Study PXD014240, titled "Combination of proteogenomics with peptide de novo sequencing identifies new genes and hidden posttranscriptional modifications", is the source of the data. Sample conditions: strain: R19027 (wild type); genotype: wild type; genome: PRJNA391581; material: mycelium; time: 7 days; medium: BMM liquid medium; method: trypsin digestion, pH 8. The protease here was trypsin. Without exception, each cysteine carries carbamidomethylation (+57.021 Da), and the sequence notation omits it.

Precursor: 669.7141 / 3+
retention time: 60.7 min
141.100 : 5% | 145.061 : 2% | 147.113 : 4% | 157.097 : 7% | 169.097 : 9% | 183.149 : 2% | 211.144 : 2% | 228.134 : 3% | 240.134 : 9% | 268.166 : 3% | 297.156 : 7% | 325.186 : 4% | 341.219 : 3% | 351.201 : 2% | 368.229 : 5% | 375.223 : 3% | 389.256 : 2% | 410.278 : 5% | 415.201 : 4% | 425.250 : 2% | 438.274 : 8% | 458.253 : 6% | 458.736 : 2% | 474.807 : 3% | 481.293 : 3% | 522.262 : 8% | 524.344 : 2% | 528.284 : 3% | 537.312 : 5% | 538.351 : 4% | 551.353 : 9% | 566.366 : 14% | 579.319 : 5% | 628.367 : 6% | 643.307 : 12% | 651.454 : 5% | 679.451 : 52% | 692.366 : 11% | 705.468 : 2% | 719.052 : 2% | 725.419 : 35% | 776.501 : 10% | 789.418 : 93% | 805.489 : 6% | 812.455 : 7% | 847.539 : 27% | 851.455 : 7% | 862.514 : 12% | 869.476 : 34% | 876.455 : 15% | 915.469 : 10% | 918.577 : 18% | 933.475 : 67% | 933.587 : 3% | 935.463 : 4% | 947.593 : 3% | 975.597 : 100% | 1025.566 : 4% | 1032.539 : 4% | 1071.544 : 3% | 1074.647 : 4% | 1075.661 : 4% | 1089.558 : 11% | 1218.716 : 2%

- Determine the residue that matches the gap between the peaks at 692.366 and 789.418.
  The step is 97.052; proline (P) has residue mass 97.053 and matches it.

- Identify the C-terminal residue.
  Lysine (K).

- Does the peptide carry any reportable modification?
  Yes. Modification list: oxidation on M18.

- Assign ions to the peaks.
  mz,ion
145.061,internal GS
147.113,y(1)
157.097,internal GV
169.097,internal PA
183.149,internal PL-CO
211.144,internal PL
228.134,internal LGG
240.134,internal PAA
268.166,internal PLG
297.156,internal PAAG
325.186,internal PLGG
341.219,internal LGGI
375.223,y(3)
415.201,internal PGLM(ox)
438.274,internal PLGGI
522.262,y(4)
528.284,internal PGLM(ox)L
551.353,internal PLGGII
566.366,b(6)
628.367,y(6)-CH4SO
651.454,a(7)
679.451,b(7)
692.366,y(6)
725.419,y(7)-CH4SO
776.501,b(8)
789.418,y(7)
812.455,y(8)-CH4SO
847.539,b(9)
869.476,y(9)-CH4SO
876.455,y(8)
915.469,y(9)-H2O
918.577,b(10)
933.475,y(9)
975.597,b(11)
1025.566,y(11)-CH4SO
1032.539,y(10)
1071.544,y(11)-H2O
1089.558,y(11)
1218.716,b(14)

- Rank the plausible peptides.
  KPLGGIIPAAGVGSPGLM(ox)LDK, 99%

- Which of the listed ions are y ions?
  y1, y3, y4, y6, y7, y8, y9, y10 and y11.